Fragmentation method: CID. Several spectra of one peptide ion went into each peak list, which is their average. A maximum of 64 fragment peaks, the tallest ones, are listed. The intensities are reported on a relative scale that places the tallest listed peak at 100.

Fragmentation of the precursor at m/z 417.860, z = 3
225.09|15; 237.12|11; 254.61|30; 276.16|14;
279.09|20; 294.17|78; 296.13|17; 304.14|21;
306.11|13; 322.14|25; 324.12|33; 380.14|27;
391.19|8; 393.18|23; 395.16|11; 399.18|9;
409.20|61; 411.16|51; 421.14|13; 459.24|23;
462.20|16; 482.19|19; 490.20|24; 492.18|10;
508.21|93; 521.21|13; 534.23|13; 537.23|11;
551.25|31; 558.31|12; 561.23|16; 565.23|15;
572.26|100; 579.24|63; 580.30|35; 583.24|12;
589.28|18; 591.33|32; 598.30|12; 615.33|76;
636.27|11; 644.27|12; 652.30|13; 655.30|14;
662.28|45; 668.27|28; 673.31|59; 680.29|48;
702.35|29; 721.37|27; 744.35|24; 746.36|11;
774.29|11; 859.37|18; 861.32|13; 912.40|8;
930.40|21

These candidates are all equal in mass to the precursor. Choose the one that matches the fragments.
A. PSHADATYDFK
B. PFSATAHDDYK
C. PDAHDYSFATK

Choice A, PSHADATYDFK. Matched b and y ions by option: 14 for A, 0 for B and 0 for C.

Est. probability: 99%
Fragment annotation: int SH (225.09), b5++ (254.61), y2-H2O+ (276.16), int YD (279.09), y2+ (294.17), int SHA (296.13), b3-H2O+ (304.14), b3+ (322.14), int HAD (324.12), int TYD (380.14), y3-H2O+ (391.19), b4+ (393.18), int HADA (395.16), y3+ (409.20), int SHAD (411.16), b5-H2O+ (490.20), b5+ (508.21), y9++ (534.23), a6+ (551.25), b6-H2O+ (561.23), y4+ (572.26), b6+ (579.24), a7+ (652.30), y5-H2O+ (655.30), b7-H2O+ (662.28), y5+ (673.31), b7+ (680.29), y6+ (744.35), y7+ (859.37), y8-H2O+ (912.40), y8+ (930.40)